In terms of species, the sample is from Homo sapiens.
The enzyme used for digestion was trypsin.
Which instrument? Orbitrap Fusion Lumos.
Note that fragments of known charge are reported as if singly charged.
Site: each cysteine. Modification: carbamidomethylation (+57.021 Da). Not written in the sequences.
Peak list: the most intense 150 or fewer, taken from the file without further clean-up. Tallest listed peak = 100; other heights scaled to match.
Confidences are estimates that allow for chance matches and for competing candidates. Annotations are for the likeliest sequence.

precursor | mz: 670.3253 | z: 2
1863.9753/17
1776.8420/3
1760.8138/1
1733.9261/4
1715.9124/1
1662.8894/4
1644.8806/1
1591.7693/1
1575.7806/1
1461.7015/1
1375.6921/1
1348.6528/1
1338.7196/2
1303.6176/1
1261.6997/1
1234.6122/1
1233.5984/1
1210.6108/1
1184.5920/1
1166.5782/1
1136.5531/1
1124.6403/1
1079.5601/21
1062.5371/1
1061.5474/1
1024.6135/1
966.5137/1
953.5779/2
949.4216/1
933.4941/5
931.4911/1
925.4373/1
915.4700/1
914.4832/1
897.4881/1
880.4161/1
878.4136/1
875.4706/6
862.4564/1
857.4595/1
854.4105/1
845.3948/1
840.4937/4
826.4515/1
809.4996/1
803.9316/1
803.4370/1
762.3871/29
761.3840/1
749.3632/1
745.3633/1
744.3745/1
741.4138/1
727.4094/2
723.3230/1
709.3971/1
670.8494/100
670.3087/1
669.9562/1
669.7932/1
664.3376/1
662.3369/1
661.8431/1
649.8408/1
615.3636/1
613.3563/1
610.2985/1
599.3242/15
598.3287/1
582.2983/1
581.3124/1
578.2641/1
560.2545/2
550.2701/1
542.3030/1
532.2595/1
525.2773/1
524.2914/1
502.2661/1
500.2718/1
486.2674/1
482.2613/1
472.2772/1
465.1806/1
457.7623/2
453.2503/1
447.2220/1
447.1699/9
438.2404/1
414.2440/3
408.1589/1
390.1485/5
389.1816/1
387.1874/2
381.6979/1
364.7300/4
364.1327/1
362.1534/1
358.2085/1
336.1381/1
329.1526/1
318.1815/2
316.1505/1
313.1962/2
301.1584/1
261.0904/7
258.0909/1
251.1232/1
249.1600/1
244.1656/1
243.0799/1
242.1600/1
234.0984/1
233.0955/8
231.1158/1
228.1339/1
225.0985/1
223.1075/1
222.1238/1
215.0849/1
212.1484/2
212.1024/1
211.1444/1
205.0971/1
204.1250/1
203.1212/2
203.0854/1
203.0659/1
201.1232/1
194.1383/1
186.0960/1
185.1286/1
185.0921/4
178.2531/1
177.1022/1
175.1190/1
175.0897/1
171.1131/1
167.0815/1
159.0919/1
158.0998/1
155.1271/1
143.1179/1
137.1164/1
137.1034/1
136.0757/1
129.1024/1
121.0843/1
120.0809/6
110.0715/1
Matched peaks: y(1) +K[+8.0142] 155.1271; y(2) +G 212.1484; y(3) +T 313.1962; y(4) +T 414.2440; y(5) +Q 542.3030; y(6) +G 599.3242; y(7) +Y 762.3871; y(7)(2+) 381.6979; y(8) +L 875.4706; y(8)(2+) 438.2404; y(10) +FG 1079.5601; y(11) +M 1210.6108; b(2) +EM 261.0904; b(3) +F 408.1589; b(4) +G 465.1806; b(5) +L 578.2641; y(1)-H2O 137.1164; y(2)-H2O 194.1383; y(5)-H2O 524.2914; y(5)-NH3 525.2773; y(6)-H2O 581.3124; y(6)-NH3 582.2983; y(7)-H2O 744.3745; y(7)-NH3 745.3633; y(8)-H2O 857.4595; y(9)-H2O 914.4832; y(9)-NH3 915.4700; y(10)-H2O 1061.5474; y(10)-NH3 1062.5371; b(2)-H2O 243.0799; b(3)-H2O 390.1485; b(4)-H2O 447.1699; b(5)-H2O 560.2545; b(6)-H2O 723.3230; a(2) 233.0955; a(5) 550.2701; int(GL-CO) 143.1179; int(GL) 171.1131; int(FG-CO) 177.1022; int(FG) 205.0971; int(FGL) 318.1815; int(MFG) 336.1381; imm. F 120.0809; imm. Y 136.0757; imm. F+i 121.0843; a(2)+i 234.0984
Proposed sequence: EMFGLYGQTTGK[+8.0142], probability 99%
Formula: C53[13C]6H90N12[15N]2O19S
Theoretical neutral mass: 1338.6369 Da
Precursor mass error: -0.7 ppm
Taxon: Homo sapiens
Precursor neutral mass: 1338.636 Da